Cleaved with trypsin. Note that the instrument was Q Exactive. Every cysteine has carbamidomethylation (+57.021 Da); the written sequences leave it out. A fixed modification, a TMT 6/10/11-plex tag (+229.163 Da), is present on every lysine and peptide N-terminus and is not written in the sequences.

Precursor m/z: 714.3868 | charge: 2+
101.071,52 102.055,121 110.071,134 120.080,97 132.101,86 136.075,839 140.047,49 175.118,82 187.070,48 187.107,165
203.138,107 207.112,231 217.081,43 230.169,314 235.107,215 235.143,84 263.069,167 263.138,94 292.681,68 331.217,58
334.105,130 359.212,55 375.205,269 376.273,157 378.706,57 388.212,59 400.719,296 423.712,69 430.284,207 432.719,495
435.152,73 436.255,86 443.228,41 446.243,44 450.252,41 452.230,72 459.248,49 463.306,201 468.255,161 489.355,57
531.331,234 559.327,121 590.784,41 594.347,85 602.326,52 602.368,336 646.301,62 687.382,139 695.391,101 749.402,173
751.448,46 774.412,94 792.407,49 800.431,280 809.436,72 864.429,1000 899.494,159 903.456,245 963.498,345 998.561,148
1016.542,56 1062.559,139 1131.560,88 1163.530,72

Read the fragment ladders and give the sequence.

With m/z 714.3868 and charge 2+, the precursor has a neutral mass of 1426.759 Da.

b ladder as read from the N-terminus, with a proton (1.007) as the base:
b1 331.217: +330.210 = T with the terminal +229.16
b2 430.284: +99.067 = V
b3 531.331: +101.047 = T
b4 602.368: +71.037 = A
b5 749.402: +147.034 = M(+15.99)
b6 864.429: +115.027 = D
b7 963.498: +99.069 = V
b8 1062.559: +99.061 = V
From the end of the b ladder to the whole peptide (MH+, less water): 347.20 = a gap (residues unknown)

That gives TVTAM[Oxidation]DVV[347.20]; these steps do not settle the rest.

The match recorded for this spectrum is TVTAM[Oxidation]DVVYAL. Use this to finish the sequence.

YAL accounts for the 347.20 gap (calc. 347.185).
The peptide's calculated mass is 1426.758 Da.

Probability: 99%
Peak labels: 132.101 y1+, 136.075 imm(Y), 203.138 y2+, 230.169 intact tag, 331.217 b1+, 334.105 AM[Oxidation]D internal, 430.284 b2+, 435.152 TAM[Oxidation]D internal, 531.331 b3+, 602.368 b4+, 749.402 b5+, 800.431 b6-CH4SO+, 864.429 b6+, 899.494 b7-CH4SO+, 963.498 b7+, 998.561 b8-CH4SO+, 1062.559 b8+